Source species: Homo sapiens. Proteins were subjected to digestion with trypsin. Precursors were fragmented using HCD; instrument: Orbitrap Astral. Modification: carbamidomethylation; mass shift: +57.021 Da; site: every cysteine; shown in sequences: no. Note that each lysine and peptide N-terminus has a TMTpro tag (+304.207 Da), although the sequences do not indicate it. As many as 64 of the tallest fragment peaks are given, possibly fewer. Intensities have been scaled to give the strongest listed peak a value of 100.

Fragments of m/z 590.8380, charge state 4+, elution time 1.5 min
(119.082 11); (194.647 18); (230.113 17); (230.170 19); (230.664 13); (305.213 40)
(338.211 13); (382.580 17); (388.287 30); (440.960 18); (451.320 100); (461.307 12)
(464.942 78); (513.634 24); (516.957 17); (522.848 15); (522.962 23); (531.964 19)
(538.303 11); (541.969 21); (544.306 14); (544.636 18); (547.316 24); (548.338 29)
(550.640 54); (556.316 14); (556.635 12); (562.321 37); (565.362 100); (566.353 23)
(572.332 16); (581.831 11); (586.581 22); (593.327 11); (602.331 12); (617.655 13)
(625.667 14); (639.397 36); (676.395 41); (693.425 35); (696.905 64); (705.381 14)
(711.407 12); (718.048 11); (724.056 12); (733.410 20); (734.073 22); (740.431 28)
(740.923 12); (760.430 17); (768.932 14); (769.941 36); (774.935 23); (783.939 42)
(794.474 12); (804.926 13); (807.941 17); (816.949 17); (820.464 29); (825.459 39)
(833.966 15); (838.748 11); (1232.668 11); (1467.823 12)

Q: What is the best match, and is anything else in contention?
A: KRPATDDSSTQNK
Conf.: 0.99

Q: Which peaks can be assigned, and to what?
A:
ion	m/z
y1	451.32
y2	565.36
b7^3	464.94
b7^2	696.91
b9^2	783.94
y3-NH3	676.40
tag ion	305.21
b10-H2O^2	825.46
b6^2	639.40
y3	693.43
y2-NH3	548.34
b8^2	740.43
b9-H2O^2	774.94
b9^3	522.96
precursor-NH3^4	586.58
int. TQ	230.11
b4-NH3^2	522.85
b10^3	556.64
y4	794.47

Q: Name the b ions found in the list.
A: b6, b7, b8, b9 and b10.